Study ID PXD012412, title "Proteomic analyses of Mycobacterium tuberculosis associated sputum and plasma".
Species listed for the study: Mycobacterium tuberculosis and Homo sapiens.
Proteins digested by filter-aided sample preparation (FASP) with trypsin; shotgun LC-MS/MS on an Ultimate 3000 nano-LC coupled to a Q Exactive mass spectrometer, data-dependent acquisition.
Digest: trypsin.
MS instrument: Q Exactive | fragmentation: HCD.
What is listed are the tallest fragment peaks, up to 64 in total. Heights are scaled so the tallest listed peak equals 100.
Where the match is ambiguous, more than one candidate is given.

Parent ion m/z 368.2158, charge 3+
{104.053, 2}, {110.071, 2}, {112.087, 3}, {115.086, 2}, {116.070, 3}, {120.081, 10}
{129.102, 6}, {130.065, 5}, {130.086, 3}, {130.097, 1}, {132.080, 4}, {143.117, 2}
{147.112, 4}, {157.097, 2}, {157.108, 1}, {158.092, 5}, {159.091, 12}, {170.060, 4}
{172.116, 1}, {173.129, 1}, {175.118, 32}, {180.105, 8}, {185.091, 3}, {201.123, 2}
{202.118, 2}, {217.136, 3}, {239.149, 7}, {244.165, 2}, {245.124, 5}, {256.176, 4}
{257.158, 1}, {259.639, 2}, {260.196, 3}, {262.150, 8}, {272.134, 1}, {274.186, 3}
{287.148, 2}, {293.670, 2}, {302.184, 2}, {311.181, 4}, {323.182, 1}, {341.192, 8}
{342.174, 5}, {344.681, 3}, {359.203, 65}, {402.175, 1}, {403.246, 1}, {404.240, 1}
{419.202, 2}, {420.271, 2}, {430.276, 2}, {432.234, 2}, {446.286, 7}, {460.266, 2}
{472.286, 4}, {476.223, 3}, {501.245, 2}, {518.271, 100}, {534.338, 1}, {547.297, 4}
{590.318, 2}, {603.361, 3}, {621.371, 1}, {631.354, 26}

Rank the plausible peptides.
VRFDILPSR
Confidence in the match: high, 99%

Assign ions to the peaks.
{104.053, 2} [?], {110.071, 2} [?], {112.087, 3} [immonium R-NH3], {115.086, 2} [?], {116.070, 3} [?], {120.081, 10} [b2-NH3^2]
{129.102, 6} [?], {130.065, 5} [?], {130.086, 3} [?], {130.097, 1} [?], {132.080, 4} [?], {143.117, 2} [?]
{147.112, 4} [?], {157.097, 2} [int. PS-CO], {157.108, 1} [y1-H2O], {158.092, 5} [y1-NH3], {159.091, 12} [?], {170.060, 4} [?]
{172.116, 1} [?], {173.129, 1} [?], {175.118, 32} [y1], {180.105, 8} [y3^2], {185.091, 3} [int. PS], {201.123, 2} [?]
{202.118, 2} [?], {217.136, 3} [?], {239.149, 7} [b2-NH3], {244.165, 2} [?], {245.124, 5} [y2-NH3], {256.176, 4} [b2]
{257.158, 1} [?], {259.639, 2} [b4^2], {260.196, 3} [?], {262.150, 8} [y2], {272.134, 1} [?], {274.186, 3} [?]
{287.148, 2} [?], {293.670, 2} [?], {302.184, 2} [?], {311.181, 4} [?], {323.182, 1} [?], {341.192, 8} [y3-H2O]
{342.174, 5} [y3-NH3], {344.681, 3} [?], {359.203, 65} [y3], {402.175, 1} [?], {403.246, 1} [b3], {404.240, 1} [?]
{419.202, 2} [int. RFD], {420.271, 2} [?], {430.276, 2} [?], {432.234, 2} [?], {446.286, 7} [?], {460.266, 2} [?]
{472.286, 4} [y4], {476.223, 3} [?], {501.245, 2} [b4-NH3], {518.271, 100} [b4], {534.338, 1} [?], {547.297, 4} [?]
{590.318, 2} [?], {603.361, 3} [a5], {621.371, 1} [?], {631.354, 26} [b5]